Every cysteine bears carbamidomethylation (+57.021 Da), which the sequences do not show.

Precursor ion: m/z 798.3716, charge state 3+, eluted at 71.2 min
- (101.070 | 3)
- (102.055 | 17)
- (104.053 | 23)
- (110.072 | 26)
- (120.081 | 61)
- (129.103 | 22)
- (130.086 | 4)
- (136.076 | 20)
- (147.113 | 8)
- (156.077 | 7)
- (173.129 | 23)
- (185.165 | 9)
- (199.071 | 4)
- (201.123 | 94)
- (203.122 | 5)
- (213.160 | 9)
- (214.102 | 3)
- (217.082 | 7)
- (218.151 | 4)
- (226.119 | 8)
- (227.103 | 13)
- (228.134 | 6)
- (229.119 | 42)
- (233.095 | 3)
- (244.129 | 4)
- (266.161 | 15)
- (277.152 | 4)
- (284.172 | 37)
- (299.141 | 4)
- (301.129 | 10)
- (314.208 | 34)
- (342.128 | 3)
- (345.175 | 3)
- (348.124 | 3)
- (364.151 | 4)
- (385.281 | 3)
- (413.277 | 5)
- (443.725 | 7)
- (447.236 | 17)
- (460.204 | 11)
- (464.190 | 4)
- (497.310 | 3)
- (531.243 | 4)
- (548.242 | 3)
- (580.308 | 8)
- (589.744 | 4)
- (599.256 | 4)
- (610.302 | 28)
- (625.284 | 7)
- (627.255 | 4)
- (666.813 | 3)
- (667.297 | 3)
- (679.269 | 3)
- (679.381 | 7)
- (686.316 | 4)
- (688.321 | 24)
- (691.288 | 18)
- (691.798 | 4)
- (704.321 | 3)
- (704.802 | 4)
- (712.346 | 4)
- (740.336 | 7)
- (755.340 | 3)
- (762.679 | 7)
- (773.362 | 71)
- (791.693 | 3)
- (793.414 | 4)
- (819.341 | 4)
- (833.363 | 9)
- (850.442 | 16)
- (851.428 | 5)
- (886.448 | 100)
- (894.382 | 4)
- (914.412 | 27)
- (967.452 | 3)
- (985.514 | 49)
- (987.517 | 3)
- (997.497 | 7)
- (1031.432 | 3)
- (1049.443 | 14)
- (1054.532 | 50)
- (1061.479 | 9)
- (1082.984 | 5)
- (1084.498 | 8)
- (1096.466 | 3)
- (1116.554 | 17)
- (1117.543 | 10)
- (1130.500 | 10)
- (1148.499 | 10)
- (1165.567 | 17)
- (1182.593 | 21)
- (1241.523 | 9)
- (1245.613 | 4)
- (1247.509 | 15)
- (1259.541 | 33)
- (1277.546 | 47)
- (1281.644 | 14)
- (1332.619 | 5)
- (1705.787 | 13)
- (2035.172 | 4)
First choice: VETDKDPEFSEMVLYYYHK - firm, 99%
Chemical formula: C110H157N23O35S | Calculated monoisotopic mass: 2392.0933 Da | Precursor mass error: -0.1 ppm | Intensity explained: 69% | Protein's organism: Drosophila melanogaster | Order not shown by the fragments: V1-E2, T3-D6, P7-E8
Matched peaks: immonium E 102.055, immonium M 104.053, immonium H 110.072, immonium F 120.081, y1-18 129.103, y1-17 130.086, immonium Y 136.076, y1 147.113, int. VL-28 185.165, int. TD-18 199.071, a2 201.123, int. VL 213.160, int. TD 217.082, int. PE 227.103, b2 229.119, int. DK 244.129, y2-18 266.161, int. LY 277.152, y2 284.172, int. YH 301.129, int. DPE 342.128, int. TDK 345.175, int. SEM 348.124, int. EFS 364.151, y6^2+ 443.725, y3 447.236, int. TDKD 460.204, int. YYH 464.190, b9^2+ 531.243, y4 610.302, int. YYYH 627.255, y10^2+ 666.813, b6 688.321, b12^2+ 704.802, y5 773.362, y6 886.448, b8 914.412, y7 985.514, b9 1061.479, y8 1116.554, b10-18 1130.500, b10 1148.499, y9 1245.613, b11-18 1259.541, b11 1277.546, y10 1332.619, y13 1705.787
Probably mixed in: TVIVQGFGNVGSFAAK, charge 2, m/z 797.93; its peaks: y2 218.151, b3 314.208, b4 413.277, y6 580.308, y7 679.381, y9 850.442, y11 1054.532, y12 1182.593

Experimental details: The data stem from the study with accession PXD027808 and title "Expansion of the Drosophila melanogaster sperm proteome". The biological source of the sample is Drosophila melanogaster. Experimental condition: strain: w1118; material: sperm from seminal vesicles; time: 7 days old; medium: cornmeal medium. The enzyme used for digestion was trypsin. The peptides were measured on Q Exactive.